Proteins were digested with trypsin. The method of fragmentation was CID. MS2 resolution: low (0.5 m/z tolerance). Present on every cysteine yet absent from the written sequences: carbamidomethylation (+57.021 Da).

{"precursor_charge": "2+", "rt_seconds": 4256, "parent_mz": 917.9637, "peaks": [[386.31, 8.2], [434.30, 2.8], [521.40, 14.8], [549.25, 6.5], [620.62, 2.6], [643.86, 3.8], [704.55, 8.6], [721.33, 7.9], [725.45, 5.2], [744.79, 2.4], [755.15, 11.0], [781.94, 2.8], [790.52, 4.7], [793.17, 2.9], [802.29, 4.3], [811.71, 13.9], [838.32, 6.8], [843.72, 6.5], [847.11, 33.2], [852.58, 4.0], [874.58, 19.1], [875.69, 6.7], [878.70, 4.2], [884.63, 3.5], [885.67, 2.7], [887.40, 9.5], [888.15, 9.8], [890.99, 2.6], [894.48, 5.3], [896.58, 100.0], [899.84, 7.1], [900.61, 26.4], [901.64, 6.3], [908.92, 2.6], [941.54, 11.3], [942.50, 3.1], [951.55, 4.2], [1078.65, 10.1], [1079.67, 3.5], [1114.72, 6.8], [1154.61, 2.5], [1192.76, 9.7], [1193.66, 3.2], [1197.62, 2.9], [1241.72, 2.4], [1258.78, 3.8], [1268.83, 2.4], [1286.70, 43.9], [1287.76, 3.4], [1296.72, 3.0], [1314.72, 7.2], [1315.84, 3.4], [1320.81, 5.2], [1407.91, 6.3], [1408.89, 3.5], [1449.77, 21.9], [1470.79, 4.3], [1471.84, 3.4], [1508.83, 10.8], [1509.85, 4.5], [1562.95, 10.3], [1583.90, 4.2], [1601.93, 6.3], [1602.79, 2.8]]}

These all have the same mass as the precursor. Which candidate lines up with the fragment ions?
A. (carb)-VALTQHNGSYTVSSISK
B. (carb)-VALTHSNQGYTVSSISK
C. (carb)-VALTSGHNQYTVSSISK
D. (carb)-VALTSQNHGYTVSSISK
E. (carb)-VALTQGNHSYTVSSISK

D, that is, (carb)-VALTSQNHGYTVSSISK.

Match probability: 85%
Assigned peaks:
* 434.30 = y4
* 521.40 = y5
* 884.63 = y8
* 941.54 = y9
* 1078.65 = y10
* 1192.76 = y11
* 1320.81 = y12
* 1407.91 = y13
* 1508.83 = y14
* 755.15 = y14++
* 811.71 = y15++
* 847.11 = y16++
* 894.48 = b8
* 951.55 = b9
* 1114.72 = b10
* 1314.72 = b12
* 1601.93 = b15
* 1197.62 = b11-H2O
* 1296.72 = b12-H2O
* 1470.79 = b14-H2O
* 1583.90 = b15-H2O
* 1286.70 = a12
* 704.55 = y13++ or y7-NH3
* 942.50 = y9 isotope
* 1079.67 = y10 isotope
* 1193.66 = y11 isotope
* 1315.84 = b12 isotope
* 1408.89 = y13 isotope
* 1509.85 = y14 isotope
* 1602.79 = b15 isotope